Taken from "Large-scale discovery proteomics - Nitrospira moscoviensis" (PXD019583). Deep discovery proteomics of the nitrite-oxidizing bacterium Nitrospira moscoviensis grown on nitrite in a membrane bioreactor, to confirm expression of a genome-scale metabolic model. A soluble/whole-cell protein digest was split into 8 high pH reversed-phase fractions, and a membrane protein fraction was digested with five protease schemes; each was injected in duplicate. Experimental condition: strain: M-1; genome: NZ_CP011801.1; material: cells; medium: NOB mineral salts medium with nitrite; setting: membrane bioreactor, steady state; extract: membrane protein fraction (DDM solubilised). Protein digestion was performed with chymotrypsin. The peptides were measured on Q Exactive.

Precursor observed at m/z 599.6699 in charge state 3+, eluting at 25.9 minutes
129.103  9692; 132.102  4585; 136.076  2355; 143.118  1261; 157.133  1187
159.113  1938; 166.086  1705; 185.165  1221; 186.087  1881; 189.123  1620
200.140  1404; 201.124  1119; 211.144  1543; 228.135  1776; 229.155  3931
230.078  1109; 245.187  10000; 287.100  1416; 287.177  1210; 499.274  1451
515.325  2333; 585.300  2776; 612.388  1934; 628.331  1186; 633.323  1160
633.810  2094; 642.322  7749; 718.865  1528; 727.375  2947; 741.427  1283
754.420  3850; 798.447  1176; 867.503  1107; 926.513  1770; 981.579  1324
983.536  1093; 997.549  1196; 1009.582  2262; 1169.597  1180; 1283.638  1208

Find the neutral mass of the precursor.
The value is 1795.988 Da, the product of (m/z − 1.00728) and 3.

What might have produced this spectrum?
RKVLDEGQAGDNIGVLL [99%]

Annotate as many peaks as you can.
132.102 is y1; 186.087 is int GQ; 200.140 is int NI-CO; 228.135 is int NI; 230.078 is int DN; 245.187 is y2; 287.100 is int GDN; 499.274 is b9++; 585.300 is b11++; 612.388 is b5; 633.323 is b12-H2O++; 633.810 is b12-NH3++; 642.322 is b12++; 718.865 is b14-NH3++; 727.375 is b14++; 741.427 is b6; 798.447 is b7; 926.513 is b8; 997.549 is b9; 1169.597 is b11; 1283.638 is b12

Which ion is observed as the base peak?
The signal at m/z 245.187 is annotated y2: the last 2 residues (LL), charge 1+.